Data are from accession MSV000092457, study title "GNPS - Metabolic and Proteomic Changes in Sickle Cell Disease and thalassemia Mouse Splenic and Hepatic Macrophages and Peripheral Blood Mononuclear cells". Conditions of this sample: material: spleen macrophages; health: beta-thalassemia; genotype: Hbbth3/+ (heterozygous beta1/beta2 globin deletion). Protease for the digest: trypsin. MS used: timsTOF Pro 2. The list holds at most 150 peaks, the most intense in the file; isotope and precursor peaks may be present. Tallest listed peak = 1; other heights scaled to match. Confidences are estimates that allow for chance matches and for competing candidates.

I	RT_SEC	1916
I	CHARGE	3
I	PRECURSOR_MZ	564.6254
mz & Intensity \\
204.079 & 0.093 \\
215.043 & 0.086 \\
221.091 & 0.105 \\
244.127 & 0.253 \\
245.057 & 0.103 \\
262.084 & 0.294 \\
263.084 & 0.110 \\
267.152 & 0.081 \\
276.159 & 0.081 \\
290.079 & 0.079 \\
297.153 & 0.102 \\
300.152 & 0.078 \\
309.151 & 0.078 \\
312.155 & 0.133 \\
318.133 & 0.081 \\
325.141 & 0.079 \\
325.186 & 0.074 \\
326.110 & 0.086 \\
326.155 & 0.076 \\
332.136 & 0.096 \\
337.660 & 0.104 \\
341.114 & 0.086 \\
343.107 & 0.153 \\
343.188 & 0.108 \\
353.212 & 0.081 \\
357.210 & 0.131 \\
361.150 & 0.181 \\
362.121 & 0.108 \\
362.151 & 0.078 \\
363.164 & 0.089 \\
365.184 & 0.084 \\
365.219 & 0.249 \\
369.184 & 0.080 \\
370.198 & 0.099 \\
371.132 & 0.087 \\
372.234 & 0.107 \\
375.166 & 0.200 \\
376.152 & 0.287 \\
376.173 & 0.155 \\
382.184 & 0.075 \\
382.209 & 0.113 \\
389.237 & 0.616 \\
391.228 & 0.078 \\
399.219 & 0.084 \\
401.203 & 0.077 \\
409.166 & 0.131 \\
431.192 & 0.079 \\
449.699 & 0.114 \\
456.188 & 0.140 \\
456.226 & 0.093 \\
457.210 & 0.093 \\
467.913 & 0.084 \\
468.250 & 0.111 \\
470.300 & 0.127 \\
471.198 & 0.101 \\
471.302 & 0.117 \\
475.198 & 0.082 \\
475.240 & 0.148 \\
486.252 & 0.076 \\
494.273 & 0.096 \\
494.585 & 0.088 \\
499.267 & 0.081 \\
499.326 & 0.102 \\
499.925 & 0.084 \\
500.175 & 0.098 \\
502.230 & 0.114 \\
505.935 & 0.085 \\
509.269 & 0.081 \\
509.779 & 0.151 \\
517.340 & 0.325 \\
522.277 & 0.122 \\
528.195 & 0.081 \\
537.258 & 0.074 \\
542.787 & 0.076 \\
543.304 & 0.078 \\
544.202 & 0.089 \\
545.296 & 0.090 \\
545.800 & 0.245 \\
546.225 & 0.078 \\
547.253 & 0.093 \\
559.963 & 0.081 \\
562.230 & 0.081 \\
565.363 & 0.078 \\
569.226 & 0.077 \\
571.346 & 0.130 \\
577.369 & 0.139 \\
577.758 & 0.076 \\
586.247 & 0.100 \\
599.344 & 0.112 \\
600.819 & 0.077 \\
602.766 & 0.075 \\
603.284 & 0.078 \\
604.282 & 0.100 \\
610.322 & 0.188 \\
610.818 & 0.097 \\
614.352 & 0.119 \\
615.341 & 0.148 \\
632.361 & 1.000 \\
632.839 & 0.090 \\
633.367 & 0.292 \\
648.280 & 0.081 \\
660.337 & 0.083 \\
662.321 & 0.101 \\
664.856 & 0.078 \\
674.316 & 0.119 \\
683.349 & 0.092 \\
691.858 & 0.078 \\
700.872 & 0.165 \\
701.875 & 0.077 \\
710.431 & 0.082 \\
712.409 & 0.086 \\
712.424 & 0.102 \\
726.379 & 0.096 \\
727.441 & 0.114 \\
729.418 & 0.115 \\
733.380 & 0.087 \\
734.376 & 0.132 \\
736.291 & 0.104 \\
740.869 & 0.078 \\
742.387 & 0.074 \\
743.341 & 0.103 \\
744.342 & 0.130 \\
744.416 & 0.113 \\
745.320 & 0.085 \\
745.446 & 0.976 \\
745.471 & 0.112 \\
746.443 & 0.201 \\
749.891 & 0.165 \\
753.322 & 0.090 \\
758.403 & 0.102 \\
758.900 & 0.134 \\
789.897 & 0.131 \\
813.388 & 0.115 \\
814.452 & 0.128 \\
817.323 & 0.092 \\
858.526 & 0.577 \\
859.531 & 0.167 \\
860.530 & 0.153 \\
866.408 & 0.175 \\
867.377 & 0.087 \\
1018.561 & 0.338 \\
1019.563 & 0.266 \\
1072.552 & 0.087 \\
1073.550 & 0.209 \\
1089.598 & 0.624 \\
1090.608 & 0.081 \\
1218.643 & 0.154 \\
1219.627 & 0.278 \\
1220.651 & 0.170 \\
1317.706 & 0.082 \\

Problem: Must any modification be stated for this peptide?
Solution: Yes. What should be reported: oxidation on M3 and carbamidomethylation on C7.

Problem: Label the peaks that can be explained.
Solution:
- y2, 276.16
- int. LDK, 357.21
- b3, 375.17
- int. M(+15.99)VE, 376.15
- y3, 389.24
- b4-H2O, 456.23
- b4-NH3, 457.21
- int. LLDK, 470.30
- int. DKLE, 486.25
- y4-H2O, 499.33
- int. C(+57.02)LLD, 502.23
- y8++, 509.78
- y4, 517.34
- y9++, 545.30
- b5-NH3, 586.25
- y10-H2O++, 600.82
- b5, 603.28
- b6-CH4SO, 610.32
- y5-H2O, 614.35
- y5-NH3, 615.34
- y5, 632.36
- y5 13C, 633.37
- b6, 674.32
- y6-H2O, 727.44
- y6, 745.45
- y6 13C, 746.44
- y13++, 789.90
- b7-NH3, 817.32
- y7, 858.53
- y7 13C, 859.53
- y7 13C2, 860.53
- y8, 1018.56
- y8 13C, 1019.56
- y9, 1089.60
- y9 13C, 1090.61
- y10, 1218.64
- y11, 1317.71

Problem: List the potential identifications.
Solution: LNM(+15.99)VEAC(+57.02)LLDKLEK (99%)

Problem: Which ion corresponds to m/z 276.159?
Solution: Identity of m/z 276.159: y2 - the last 2 residues (EK), charge 1+.

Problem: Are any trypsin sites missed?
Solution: Yes: after K11 (1 in all).